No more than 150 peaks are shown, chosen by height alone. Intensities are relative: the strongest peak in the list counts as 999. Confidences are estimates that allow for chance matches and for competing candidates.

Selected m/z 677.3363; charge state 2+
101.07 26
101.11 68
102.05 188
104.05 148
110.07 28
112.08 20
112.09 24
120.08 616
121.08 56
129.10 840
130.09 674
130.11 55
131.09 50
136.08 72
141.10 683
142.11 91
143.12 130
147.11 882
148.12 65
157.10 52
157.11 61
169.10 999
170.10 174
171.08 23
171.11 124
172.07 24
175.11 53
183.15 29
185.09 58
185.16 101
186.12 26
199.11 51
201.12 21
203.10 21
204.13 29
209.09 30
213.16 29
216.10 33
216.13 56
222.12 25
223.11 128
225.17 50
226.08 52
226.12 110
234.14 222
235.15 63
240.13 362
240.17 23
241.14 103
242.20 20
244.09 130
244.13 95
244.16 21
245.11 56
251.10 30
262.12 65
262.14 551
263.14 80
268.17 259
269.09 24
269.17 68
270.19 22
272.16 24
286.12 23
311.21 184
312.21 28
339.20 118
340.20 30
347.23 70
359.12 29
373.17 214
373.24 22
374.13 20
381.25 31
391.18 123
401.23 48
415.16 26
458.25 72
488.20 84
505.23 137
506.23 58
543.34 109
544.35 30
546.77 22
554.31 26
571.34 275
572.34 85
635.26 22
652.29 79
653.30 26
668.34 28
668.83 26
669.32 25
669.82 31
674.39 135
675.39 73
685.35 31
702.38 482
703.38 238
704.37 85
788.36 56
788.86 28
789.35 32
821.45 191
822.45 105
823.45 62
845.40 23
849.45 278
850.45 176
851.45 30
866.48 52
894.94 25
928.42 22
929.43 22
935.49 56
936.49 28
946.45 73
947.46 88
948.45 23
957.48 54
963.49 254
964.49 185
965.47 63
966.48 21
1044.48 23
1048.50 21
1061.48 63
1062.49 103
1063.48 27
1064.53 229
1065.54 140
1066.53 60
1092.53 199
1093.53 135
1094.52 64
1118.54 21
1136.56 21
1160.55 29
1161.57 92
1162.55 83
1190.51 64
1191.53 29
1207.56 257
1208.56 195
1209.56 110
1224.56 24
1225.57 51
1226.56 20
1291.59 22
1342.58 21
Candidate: RIMGLMFNEDK
Confidence: very strong
Modifications: none; Chemical formula: C58H96N16O17S2; Theoretical neutral mass: 1352.6581 Da; Precursor error: -0.0 ppm; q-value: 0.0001; Protein's organism: Helicobacter pylori; Neutral mass: 1352.658 Da; Residues the ladder does not order: R1-I2
Annotation:
- imm(K), 101.11
- imm(E), 102.05
- imm(M), 104.05
- imm(R-NH3), 112.09
- imm(F), 120.08
- imm(F) isotope, 121.08
- y1-H2O, 129.10
- y1-NH3, 130.09
- y1-H2O isotope, 130.11
- y1-NH3 isotope, 131.09
- internal GL-CO, 143.12
- y1, 147.11
- y1 isotope, 148.12
- internal GL, 171.11
- internal NE-CO, 216.10
- internal NE-H2O, 226.08
- a2, 242.20
- internal NE, 244.09
- y2-H2O, 244.13
- y2-NH3, 245.11
- internal FN, 262.12
- y2, 262.14
- y2 isotope, 263.14
- b2, 270.19
- internal NED, 359.12
- y3-H2O, 373.17
- a3, 373.24
- y3, 391.18
- b3, 401.23
- b4, 458.25
- y4-NH3, 488.20
- y4, 505.23
- y4 isotope, 506.23
- a5, 543.34
- a5 isotope, 544.35
- b9^2+, 546.77
- b5-NH3, 554.31
- b5, 571.34
- b5 isotope, 572.34
- y5-NH3, 635.26
- y5, 652.29
- y5 isotope, 653.30
- precursor-NH3^2+, 668.83
- precursor-NH3^2+ isotope, 669.32
- a6, 674.39
- a6 isotope, 675.39
- b6-NH3, 685.35
- b6, 702.38
- b6 isotope, 703.38
- a7, 821.45
- a7 isotope, 822.45
- a7 2nd isotope, 823.45
- b7, 849.45
- b7 isotope, 850.45
- b7 2nd isotope, 851.45
- b8, 963.49
- b8 isotope, 964.49
- a9, 1064.53
- a9 isotope, 1065.54
- b9, 1092.53
- b9 isotope, 1093.53
- b10, 1207.56
- b10 isotope, 1208.56
- b10 2nd isotope, 1209.56

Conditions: The study profiles the whole proteomes of 7 Helicobacter pylori strains by LC-MS/MS. It searches the data against a non-redundant tryptic peptide database built from 52 sequenced H. pylori genomes, so that strains without a sequenced genome can also be analysed. Strains are clustered by proteome profile and compared with genome-based clustering, and phosphorylation sites are identified. Sample conditions: organism: Helicobacter pylori. The protease here was trypsin.